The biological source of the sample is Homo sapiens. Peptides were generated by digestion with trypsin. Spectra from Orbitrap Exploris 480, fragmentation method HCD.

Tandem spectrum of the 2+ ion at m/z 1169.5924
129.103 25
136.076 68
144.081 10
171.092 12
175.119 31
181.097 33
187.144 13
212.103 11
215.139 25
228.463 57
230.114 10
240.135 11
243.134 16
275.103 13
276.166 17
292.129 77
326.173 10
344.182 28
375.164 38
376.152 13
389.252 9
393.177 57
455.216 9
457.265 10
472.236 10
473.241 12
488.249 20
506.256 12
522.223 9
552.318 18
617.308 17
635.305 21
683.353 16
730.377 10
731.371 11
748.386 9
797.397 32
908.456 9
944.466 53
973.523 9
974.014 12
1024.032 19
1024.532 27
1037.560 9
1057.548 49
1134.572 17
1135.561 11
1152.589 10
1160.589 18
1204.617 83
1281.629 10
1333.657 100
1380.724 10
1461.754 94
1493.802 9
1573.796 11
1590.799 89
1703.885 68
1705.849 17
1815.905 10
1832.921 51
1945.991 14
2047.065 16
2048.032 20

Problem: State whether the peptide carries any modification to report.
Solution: No modifications to list.

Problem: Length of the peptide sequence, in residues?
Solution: The peptide is 18 residues long.

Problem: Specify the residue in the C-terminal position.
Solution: Arginine, symbol R.

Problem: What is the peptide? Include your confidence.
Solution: YQTLELEKEFLFNMYLTR
Estimated confidence: very strong, 99%

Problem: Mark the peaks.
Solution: 175.119 -> y1, 276.166 -> y2, 389.252 -> y3, 552.318 -> y4, 683.353 -> y5, 797.397 -> y6, 944.466 -> y7, 1057.548 -> y8, 1204.617 -> y9, 1333.657 -> y10, 1461.754 -> y11, 1590.799 -> y12, 1703.885 -> y13, 1832.921 -> y14, 1945.991 -> y15, 2047.065 -> y16, 1024.032 -> y16²⁺, 292.129 -> b2, 393.177 -> b3, 506.256 -> b4, 635.305 -> b5, 748.386 -> b6, 1134.572 -> b9, 1281.629 -> b10, 1815.905 -> y14-NH3, 908.456 -> y14-NH3²⁺, 275.103 -> b2-NH3, 375.164 -> b3-H2O, 376.152 -> b3-NH3, 488.249 -> b4-H2O, 730.377 -> b6-H2O, 1160.589 -> parent-H2O²⁺, 187.144 -> internal TL-CO, 212.103 -> internal QT-H2O, 215.139 -> internal TL, 230.114 -> internal QT, 243.134 -> internal LE, 326.173 -> internal TLE-H2O, 344.182 -> internal TLE, 457.265 -> internal TLEL, 472.236 -> internal QTLE, 136.076 -> imm Y, 1024.532 -> y16²⁺ M+1

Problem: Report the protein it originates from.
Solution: Homeobox protein Hox-D9 (HOXD9, P28356), residues 295 to 312; the same sequence is also encoded elsewhere (other genes: 2).

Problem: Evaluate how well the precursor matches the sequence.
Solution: m/z calculated: 1169.5930. Resulting error: -0.5 ppm.